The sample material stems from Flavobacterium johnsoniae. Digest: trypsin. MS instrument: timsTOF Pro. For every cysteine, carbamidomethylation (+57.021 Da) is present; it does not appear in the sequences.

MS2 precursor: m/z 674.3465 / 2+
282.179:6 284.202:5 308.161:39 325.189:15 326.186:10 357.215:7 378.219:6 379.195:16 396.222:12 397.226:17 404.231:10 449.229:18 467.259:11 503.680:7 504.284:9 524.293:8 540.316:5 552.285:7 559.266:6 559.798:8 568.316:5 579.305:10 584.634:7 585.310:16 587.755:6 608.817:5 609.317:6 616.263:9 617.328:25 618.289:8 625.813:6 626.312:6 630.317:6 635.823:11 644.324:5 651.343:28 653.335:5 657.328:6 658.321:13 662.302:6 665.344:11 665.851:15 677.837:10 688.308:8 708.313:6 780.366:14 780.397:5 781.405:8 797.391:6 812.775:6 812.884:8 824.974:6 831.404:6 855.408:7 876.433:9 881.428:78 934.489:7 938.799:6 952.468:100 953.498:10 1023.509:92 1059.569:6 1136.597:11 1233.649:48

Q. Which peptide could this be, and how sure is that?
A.
1) NPIAATEFTLDR (near certain, 99%)

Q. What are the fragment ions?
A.
504.28: y4
651.34: y5
780.40: y6
881.43: y7
952.47: y8
1023.51: y9
1136.60: y10
1233.65: y11
617.33: y11^2
325.19: b3
396.22: b4
467.26: b5
568.32: b6
559.80: y10-H2O^2
608.82: y11-NH3^2
308.16: b3-NH3
378.22: b4-H2O
379.20: b4-NH3
540.32: a6
665.34: precursor-H2O^2
357.22: int. IAAT
609.32: y11-NH3^2 iso1
665.85: precursor-H2O^2 iso1

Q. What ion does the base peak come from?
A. The ion observed at m/z 952.468 is y8. It represents the last 8 residues (ATEFTLDR), charge 1+.